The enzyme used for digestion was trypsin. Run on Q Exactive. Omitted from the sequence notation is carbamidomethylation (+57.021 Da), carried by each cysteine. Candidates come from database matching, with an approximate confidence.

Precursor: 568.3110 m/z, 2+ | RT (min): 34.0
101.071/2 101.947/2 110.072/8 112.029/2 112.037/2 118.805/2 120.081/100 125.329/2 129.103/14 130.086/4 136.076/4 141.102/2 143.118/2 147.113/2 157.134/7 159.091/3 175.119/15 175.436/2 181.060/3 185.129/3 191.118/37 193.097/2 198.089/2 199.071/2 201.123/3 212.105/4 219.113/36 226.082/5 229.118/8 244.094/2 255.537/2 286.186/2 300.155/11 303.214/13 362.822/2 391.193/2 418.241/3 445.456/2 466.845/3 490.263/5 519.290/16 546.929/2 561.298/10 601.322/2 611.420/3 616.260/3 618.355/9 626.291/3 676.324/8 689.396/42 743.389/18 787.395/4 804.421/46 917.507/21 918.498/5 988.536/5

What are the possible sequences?
FALDAVTDRK (confidence 99%)

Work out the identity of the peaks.
F immonium 120.081 | y1-18 129.103 | y1-17 130.086 | y1 147.113 | internal-AL-28 157.134 | internal-AL 185.129 | a2 191.118 | internal-VT 201.123 | b2 219.113 | internal-LD 229.118 | y2-17 286.186 | internal-ALD 300.155 | y2 303.214 | y3 418.241 | y4 519.290 | y5 618.355 | y6 689.396 | y7-17 787.395 | y7 804.421 | y8 917.507 | y9 988.536